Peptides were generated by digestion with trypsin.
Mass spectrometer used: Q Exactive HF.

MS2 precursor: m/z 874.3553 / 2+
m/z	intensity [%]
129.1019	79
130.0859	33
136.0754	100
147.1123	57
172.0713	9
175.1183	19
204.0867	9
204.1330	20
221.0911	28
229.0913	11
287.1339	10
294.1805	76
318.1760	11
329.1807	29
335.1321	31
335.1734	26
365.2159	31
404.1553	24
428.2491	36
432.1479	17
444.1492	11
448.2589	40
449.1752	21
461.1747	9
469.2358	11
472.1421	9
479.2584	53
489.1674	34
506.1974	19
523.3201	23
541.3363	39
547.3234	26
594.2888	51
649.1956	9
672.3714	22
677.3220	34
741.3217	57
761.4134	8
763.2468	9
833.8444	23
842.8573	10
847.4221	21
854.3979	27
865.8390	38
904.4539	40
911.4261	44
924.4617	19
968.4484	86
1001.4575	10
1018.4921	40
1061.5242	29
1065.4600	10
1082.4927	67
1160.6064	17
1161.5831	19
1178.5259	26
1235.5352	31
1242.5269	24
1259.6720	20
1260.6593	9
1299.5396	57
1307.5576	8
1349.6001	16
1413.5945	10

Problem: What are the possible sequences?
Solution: YGNNGC[+57.0215]NGGLM[+15.9949]DNAFK
Probability correct: 0.90

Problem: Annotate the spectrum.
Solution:
- 136.0754: Y immonium
- 968.4484: y(9)
- 129.1019: y(1)-H2O
- 294.1805: y(2)
- 1082.4927: y(10)
- 741.3217: y(6)
- 1299.5396: y(12)
- 147.1123: y(1)
- 479.2584: y(4)
- 594.2888: y(5)
- 911.4261: y(8)
- 904.4539: y(9)-CH4SO
- 1018.4921: y(10)-CH4SO
- 865.8390: p-NH3++
- 677.3220: y(6)-CH4SO
- 489.1674: b(5)-NH3
- 130.0859: y(1)-NH3
- 1235.5352: y(12)-CH4SO
- 365.2159: y(3)
- 335.1321: b(3)
- 221.0911: b(2)
- 854.3979: y(7)
- 1178.5259: y(11)-CH4SO
- 1242.5269: y(11)
- 847.4221: y(8)-CH4SO
- 449.1752: b(4)
- 506.1974: b(5)
- 432.1479: b(4)-NH3
- 229.0913: int(NN)
- 1413.5945: y(13)
- 1065.4600: y(10)-NH3
- 172.0713: int(GN)
- 649.1956: b(6)-NH3
- 763.2468: b(7)-NH3
Apparently also in the isolation window: TGQTVVVHYTGTLANGK, 2+, precursor 873.46. Ions: y(2) 204.1330, b(3) 287.1339, y(3) 318.1760, y(8) 761.4134, y(11) 1160.6064, y(12) 1259.6720